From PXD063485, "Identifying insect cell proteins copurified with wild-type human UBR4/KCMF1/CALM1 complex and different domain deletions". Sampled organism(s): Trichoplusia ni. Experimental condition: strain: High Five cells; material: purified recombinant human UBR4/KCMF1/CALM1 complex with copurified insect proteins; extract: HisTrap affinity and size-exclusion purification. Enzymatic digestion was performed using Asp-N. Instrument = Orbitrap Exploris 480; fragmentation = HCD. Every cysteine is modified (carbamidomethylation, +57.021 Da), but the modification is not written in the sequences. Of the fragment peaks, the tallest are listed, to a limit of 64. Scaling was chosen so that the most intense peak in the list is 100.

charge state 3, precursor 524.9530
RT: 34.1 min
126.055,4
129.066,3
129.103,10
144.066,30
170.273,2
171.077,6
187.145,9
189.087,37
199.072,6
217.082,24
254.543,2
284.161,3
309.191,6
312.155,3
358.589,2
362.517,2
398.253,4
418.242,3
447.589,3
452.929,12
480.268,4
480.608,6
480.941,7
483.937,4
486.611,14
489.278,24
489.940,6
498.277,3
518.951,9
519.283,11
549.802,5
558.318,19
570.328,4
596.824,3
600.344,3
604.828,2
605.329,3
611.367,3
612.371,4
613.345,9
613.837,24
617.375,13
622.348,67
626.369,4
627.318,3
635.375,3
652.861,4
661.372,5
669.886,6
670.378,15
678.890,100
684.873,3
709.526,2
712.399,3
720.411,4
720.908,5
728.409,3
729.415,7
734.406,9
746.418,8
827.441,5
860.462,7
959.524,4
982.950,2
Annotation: 418.242 = y4 | 489.278 = y5 | 617.375 = y6 | 309.191 = y6^2 | 746.418 = y7 | 860.462 = y8 | 959.524 = y9 | 480.268 = y9^2 | 558.318 = y10^2 | 622.348 = y11^2 | 678.890 = y12^2 | 452.929 = y12^3 | 729.415 = y13^2 | 486.611 = y13^3 | 217.082 = b2 | 827.441 = b7 | 684.873 = b12^2 | 734.406 = b13^2 | 600.344 = y6-17 | 728.409 = y7-18 | 549.802 = y10-17^2 | 613.345 = y11-18^2 | 613.837 = y11-17^2 | 669.886 = y12-18^2 | 670.378 = y12-17^2 | 720.411 = y13-18^2 | 720.908 = y13-17^2 | 199.072 = b2-18 | 312.155 = b3-18 | 189.087 = a2 | 518.951 = parent-18^3 | 519.283 = parent-17^3 | 398.253 = int(LQR) | 498.277 = int(QRVN)
Candidate sequences:
* DTLQRVNEKARGVS (confidence 0.99)
Chemical formula: C64H113N23O23
Error: -0.5 ppm
Intensity explained: 76%
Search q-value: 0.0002
Protein match: Spectrin beta chain (LOC113495669, A0A7E5VQ84)